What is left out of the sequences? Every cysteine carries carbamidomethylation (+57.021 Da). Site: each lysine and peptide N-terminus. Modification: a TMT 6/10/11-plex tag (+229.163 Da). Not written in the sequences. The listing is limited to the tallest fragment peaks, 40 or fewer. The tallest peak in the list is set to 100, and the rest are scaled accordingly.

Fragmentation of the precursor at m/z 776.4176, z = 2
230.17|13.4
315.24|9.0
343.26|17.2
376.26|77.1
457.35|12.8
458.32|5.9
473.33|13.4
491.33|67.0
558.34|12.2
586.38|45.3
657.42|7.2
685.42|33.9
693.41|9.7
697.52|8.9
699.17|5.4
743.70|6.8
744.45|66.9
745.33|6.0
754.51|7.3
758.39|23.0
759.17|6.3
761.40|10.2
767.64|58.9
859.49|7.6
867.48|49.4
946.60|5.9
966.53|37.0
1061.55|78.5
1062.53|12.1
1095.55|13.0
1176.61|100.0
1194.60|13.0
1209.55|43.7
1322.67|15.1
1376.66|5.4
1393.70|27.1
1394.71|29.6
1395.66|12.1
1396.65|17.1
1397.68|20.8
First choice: INEVSSSDDK
Posterior probability: 0.99
Alternatives: n/a
Formula: C59[13C]8H112N14[15N]2O25
Calculated monoisotopic mass: 1550.8194 Da
Error: +0.8 ppm
Protein: Ornithine decarboxylase (ODC1, P11926)
Taxon: Homo sapiens
Precursor neutral mass: 1550.821 Da
Peak labels: a1 at 315.24, b1 at 343.26, y1 at 376.26, b2 at 457.35, y2-H2O at 473.33, y2 at 491.33, a3 at 558.34, b3 at 586.38, a4 at 657.42, b4 at 685.42, y4 at 693.41, b5-H2O at 754.51, p-H2O²⁺ at 767.64, b6 at 859.49, y6 at 867.48, b7 at 946.60, y7 at 966.53, b8 at 1061.55, b8 M+1 at 1062.53, y8 at 1095.55, b9 at 1176.61, y9 at 1209.55

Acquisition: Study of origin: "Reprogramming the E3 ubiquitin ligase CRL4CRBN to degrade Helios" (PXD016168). Organism of origin: Homo sapiens. Sample details: run type: fraction series; strain: Jurkat; material: cells; health: T-cell acute lymphoblastic leukemia cell line; time: 4 hours; tmt channels: vehicle (DMSO) x3, ALV1 1 µM, ALV2 1 µM; fraction: 10. Digest: trypsin. For these measurements the instrument was Orbitrap Fusion Lumos and fragmentation was done by CID. The fragment scans are low resolution (about ±0.5 m/z).